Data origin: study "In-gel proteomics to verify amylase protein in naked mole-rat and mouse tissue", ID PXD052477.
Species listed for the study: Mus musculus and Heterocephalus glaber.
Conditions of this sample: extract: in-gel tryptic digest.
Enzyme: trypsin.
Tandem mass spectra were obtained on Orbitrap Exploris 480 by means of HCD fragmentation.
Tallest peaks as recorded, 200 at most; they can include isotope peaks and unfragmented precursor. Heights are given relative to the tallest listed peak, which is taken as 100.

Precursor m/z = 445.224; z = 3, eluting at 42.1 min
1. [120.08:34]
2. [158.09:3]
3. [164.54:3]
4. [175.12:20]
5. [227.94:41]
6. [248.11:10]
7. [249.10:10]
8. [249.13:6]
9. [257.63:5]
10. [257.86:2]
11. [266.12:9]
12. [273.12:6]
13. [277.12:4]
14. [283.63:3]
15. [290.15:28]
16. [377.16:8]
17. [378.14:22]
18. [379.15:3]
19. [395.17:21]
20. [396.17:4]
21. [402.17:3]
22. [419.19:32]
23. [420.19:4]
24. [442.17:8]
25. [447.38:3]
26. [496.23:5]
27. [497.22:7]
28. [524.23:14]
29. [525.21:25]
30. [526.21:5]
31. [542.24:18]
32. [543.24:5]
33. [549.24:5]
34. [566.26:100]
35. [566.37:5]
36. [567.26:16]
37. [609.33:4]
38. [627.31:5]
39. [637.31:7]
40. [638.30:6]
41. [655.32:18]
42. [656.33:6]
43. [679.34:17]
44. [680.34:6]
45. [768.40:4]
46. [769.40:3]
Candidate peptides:
1) QHEFLIFEDR (high, 99%)
Mods: none; Cleavages seen: 8 of 9; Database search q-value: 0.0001; Taxon: Heterocephalus glaber; Precursor neutral mass: 1332.650 Da; Stretches of unproven order: Q1-H2
Identified fragments: y1 (175.12) | y2 (290.15) | y3 (419.19) | y4 (566.26) | y4++ (283.63) | y5 (679.34) | b2 (266.12) | b3 (395.17) | b4 (542.24) | b5 (655.32) | b6 (768.40) | y1-NH3 (158.09) | y2-NH3 (273.12) | b2-H2O (248.11) | b2-NH3 (249.10) | b3-H2O (377.16) | b3-NH3 (378.14) | b4-H2O (524.23) | b4-NH3 (525.21) | b5-H2O (637.31) | b5-NH3 (638.30) | int(EF-CO) (249.13) | int(EF) (277.12) | immonium F (120.08) | b3-NH3 isotope (379.15) | y3 isotope (420.19) | y4 isotope (567.26) | b5 isotope (656.33) | y5 isotope (680.34) | b6 isotope (769.40)